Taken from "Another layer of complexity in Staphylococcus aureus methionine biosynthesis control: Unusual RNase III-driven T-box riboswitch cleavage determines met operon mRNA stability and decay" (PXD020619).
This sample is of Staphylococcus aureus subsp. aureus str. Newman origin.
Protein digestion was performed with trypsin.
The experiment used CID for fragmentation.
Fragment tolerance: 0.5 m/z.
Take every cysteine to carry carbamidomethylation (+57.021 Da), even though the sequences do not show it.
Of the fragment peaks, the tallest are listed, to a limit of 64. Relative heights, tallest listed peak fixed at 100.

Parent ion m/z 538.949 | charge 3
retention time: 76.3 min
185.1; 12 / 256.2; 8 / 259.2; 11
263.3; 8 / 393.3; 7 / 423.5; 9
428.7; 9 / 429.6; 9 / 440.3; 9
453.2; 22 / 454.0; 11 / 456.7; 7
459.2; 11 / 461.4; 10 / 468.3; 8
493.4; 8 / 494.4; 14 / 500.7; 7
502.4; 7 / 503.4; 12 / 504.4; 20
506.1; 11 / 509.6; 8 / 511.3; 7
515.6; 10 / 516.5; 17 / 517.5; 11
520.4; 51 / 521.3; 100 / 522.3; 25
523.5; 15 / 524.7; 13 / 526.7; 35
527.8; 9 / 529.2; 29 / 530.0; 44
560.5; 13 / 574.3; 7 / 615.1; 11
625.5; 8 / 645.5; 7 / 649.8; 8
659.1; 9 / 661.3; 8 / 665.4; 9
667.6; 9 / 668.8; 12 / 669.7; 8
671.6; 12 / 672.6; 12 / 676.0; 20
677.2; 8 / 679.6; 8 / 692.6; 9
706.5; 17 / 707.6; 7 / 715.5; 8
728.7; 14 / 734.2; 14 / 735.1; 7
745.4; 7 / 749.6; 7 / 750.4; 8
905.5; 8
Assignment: NALIIEDTGDNNVVK, 90%
Molecular formula: C68H115N19O26
Monoisotopic mass: 1613.8261 Da
Bond coverage: 5 of 14
Species: Staphylococcus aureus
Observed mass: 1613.825 Da
Residues the ladder does not order: N1-A2, I4-T8, G9-D10, N12-K15
Interpreted peaks:
459.2 y4
521.3 b10^2+
649.8 y12-H2O^2+
659.1 y12^2+
715.5 y13^2+
745.4 y7